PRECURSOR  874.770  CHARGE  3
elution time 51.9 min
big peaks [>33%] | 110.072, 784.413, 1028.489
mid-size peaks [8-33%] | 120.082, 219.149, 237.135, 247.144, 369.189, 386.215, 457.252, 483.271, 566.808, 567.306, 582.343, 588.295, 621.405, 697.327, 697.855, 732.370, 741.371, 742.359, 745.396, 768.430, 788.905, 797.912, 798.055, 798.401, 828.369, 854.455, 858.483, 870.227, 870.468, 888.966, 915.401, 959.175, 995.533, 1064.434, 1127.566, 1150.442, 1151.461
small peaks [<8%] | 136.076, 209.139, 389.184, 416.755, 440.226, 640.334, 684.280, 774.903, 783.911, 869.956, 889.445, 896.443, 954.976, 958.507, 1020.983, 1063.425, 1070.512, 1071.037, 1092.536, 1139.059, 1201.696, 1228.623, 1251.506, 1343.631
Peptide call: VFVHVYIHHFDSILSMGAEAHVN (prob. 99%)
Elemental formula: C121H176N32O32S; Calculated monoisotopic mass: 2621.2849 Da; Share of listed intensity explained: 56%; Protein match: MOB kinase activator 3C (MOB3C, Q70IA8); Protein's organism: Homo sapiens
What each peak is:
369.19,y3
440.23,y4
697.33,y7
828.37,y8
915.40,y9
1028.49,y10
1343.63,y13
1020.98,y18(2+)
1070.51,y19(2+)
1139.06,y20(2+)
247.14,b2
483.27,b4
582.34,b5
745.40,b6
858.48,b7
995.53,b8
566.81,b9(2+)
640.33,b10(2+)
697.86,b11(2+)
741.37,b12(2+)
797.91,b13(2+)
854.46,b14(2+)
1127.57,b20(2+)
732.37,b12-H2O(2+)
788.91,b13-H2O(2+)
888.97,b15-H2O(2+)
219.15,a2
209.14,int. VH-CO
237.14,int. VH
389.18,int. LSMG
110.07,immonium H
120.08,immonium F
136.08,immonium Y
567.31,b9(2+) isotope

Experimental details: The sample analysed here came from Homo sapiens. Method used for fragmentation: HCD.